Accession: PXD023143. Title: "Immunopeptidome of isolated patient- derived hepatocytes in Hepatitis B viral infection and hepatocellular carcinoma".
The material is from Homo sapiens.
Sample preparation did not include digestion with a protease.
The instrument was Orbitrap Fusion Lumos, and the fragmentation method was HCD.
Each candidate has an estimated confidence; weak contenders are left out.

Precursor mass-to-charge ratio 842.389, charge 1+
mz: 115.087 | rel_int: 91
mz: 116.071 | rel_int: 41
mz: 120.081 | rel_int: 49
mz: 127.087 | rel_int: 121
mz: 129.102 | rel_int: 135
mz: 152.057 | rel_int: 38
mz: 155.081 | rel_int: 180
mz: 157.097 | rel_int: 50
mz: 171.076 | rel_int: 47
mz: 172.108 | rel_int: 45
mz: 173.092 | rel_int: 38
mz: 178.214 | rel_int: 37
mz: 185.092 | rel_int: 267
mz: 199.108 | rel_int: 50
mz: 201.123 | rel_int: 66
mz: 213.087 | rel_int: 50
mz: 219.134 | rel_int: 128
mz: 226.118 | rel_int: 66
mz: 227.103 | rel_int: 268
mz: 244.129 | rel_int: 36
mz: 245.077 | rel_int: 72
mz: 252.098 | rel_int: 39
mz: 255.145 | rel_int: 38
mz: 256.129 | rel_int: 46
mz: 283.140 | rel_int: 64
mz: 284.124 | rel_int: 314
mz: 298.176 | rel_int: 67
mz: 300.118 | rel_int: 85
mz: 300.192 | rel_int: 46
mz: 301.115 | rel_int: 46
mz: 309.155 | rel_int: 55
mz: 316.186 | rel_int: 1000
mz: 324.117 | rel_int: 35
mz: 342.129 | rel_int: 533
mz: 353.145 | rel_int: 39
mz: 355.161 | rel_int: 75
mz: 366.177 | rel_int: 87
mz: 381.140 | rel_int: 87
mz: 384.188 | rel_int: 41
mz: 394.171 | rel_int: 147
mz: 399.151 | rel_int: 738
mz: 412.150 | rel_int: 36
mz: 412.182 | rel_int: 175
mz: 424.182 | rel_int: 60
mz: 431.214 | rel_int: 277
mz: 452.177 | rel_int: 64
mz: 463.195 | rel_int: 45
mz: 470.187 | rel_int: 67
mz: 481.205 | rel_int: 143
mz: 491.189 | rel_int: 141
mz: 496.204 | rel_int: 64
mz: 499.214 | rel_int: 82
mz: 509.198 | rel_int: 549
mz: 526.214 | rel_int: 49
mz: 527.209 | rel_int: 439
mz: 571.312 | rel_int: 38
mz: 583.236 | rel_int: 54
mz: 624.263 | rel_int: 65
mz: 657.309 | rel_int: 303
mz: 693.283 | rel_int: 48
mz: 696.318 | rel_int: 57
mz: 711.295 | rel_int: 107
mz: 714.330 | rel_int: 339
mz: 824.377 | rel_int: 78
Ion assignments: y2 +SL at 219.134; y3 +P at 316.186; y4 +D at 431.214; y6 +PE at 657.309; y7 +G at 714.330; b4 at 283.140; b5 +E at 412.182; b6 +D at 527.209; b7 +P at 624.263; b8 +S at 711.295; y2-H2O at 201.123; y3-H2O at 298.176; y7-H2O at 696.318; b5-H2O at 394.171; b6-H2O at 509.198; b8-H2O at 693.283; a4 at 255.145; a5 at 384.188; a6 at 499.214; p-H2O at 824.377; internal-GP-CO at 127.087; internal-GP at 155.081; internal-PS-CO at 157.097; internal-PS at 185.092; internal-PE-CO at 199.108; internal-DP at 213.087; internal-AGP at 226.118; internal-PE at 227.103; internal-ED at 245.077; internal-GPE at 284.124; internal-DPS at 300.118; internal-PED-H2O at 324.117; internal-PED at 342.129; internal-AGPE at 355.161; internal-GPED at 399.151; internal-PEDPS at 526.214
Best candidate: GAGPEDPSL
Posterior probability: 0.98
Molecular formula: C35H55N9O15 | Explained intensity: 80% | Bond coverage: 7 of 8 | Measured neutral mass: 841.382 Da